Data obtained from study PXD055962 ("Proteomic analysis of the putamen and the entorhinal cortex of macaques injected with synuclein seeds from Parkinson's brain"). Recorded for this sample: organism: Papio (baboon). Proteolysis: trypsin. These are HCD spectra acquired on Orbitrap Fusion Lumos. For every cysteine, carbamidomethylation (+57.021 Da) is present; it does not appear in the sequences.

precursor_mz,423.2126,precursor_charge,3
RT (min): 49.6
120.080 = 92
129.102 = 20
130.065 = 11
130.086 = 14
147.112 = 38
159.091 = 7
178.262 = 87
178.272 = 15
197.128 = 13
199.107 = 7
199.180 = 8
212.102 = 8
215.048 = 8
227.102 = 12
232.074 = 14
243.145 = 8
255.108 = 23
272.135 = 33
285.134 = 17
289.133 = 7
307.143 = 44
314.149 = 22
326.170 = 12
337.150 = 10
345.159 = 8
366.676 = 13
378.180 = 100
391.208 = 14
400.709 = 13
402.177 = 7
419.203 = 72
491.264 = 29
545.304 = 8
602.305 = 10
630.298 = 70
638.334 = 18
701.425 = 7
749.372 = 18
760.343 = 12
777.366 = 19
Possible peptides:
#1 DRFPNFLACK (prob. 0.99)
Molecular formula: C57H86N16O15S
Monoisotopic mass: 1266.6179 Da
Explained intensity: 71%
Bond coverage: 7 of 9
Protein: NADH dehydrogenase [ubiquinone] 1 beta subcomplex subunit 7 (NDUFB7, A0A0A0MU83)
Protein positions: 72-81
Order taken from the database: D1-R2, P4-N5
Ion assignments: 120.080 = immonium F, 129.102 = y1-H2O, 130.086 = y1-NH3, 147.112 = y1, 212.102 = internal PN, 232.074 = internal AC, 255.108 = b2-NH3, 272.135 = b2, 289.133 = y2-H2O, 307.143 = y2, 345.159 = internal LAC, 378.180 = y3, 391.208 = a3, 402.177 = b3-NH3, 419.203 = b3, 491.264 = y4, 602.305 = a5, 630.298 = b5, 638.334 = y5, 749.372 = a6, 760.343 = b6-NH3, 777.366 = b6